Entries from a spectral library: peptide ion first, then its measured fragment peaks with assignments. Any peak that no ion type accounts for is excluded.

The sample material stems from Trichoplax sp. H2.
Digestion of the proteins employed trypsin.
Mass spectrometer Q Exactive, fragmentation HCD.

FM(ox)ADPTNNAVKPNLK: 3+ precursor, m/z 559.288
120.081;100.00% (immonium F)
86.097;74.80% (immonium L/I)
129.102;45.02% (y1-H2O)
471.292;39.77% (y4)
84.081;37.04% (immonium K-NH3)
598.343;34.89% (y11++)
147.113;26.66% (y1)
295.111;24.84% (b2)
130.086;15.86% (y1-NH3)
87.056;15.17% (immonium N)
231.113;15.00% (b2-CH4SO)
171.112;12.43% (int AV)
698.457;11.77% (y6)
260.196;10.99% (y2)
599.386;10.52% (y5)
219.079;8.75% (int M(ox)A)
481.177;8.60% (b4)
589.830;7.79% (y11-NH3++)
143.118;7.46% (int AV-CO)
199.108;7.21% (int PT)
769.497;6.89% (y7)
691.372;3.72% (y13++)
229.093;3.70% (int NN)
187.071;3.52% (int AD)
325.187;3.48% (int PNL)
159.076;3.26% (int AD-CO)
191.084;3.23% (int M(ox)A-CO)
334.106;3.20% (int M(ox)AD)
212.102;3.17% (int PN)
453.281;3.01% (y4-H2O)
883.539;2.95% (y8)
427.193;2.91% (int PTNN)
589.332;2.84% (y11-H2O++)
88.040;2.65% (immonium D)
216.097;2.61% (int TN)
549.812;2.57% (y10++)
313.150;2.52% (int PTN)
Confidence in the match: confident, 99%

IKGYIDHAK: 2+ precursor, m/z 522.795
129.102;100.00% (y1-H2O)
803.403;28.78% (y7)
466.253;17.31% (y8++)
84.081;16.94% (immonium K-NH3)
86.097;12.59% (immonium L/I)
110.072;8.59% (immonium H)
355.210;8.28% (y3)
242.186;5.40% (b2)
147.113;4.91% (y1)
457.741;3.78% (y8-NH3++)
470.236;3.78% (y4)
785.390;3.70% (y7-H2O)
218.150;3.60% (y2)
457.247;2.99% (y8-H2O++)
130.086;2.41% (y1-NH3)
583.316;1.35% (y5)
746.380;1.30% (y6)
209.104;1.24% (int HA)
931.499;1.09% (y8)
225.158;1.03% (b2-NH3)
Confidence in the match: confident, 99%

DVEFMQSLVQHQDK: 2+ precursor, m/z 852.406
187.108;100.00% (a2)
344.144;90.18% (b3)
215.102;70.26% (b2)
622.261;64.75% (b5)
491.214;45.23% (b4)
954.504;41.96% (y8)
527.256;34.54% (y4)
754.381;31.07% (y6)
1065.535;29.10% (y9-NH3)
120.081;28.30% (immonium F)
129.102;25.12% (y1-H2O)
147.113;15.13% (y1)
244.093;14.86% (int QD)
655.316;12.95% (y5)
1213.622;10.22% (y10)
867.469;10.17% (y7)
130.085;9.72% (y1-NH3)
372.187;8.14% (y3-H2O)
266.123;7.49% (int QH)
607.306;6.34% (y10++)
Confidence in the match: confident, 99%

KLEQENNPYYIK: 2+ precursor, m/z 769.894
129.102;100.00% (y1-H2O)
147.113;57.32% (y1)
136.076;35.94% (immonium Y)
856.412;32.93% (b7)
260.197;15.36% (y2)
423.257;12.94% (y3)
130.087;12.52% (y1-NH3)
1297.598;11.54% (y10)
1262.556;10.66% (b10-NH3)
1279.577;10.08% (b10)
797.409;9.79% (y6)
1151.524;9.36% (y9-NH3)
1410.685;8.60% (y11)
242.187;8.59% (b2)
1392.655;7.62% (b11)
Confidence in the match: confident, 99%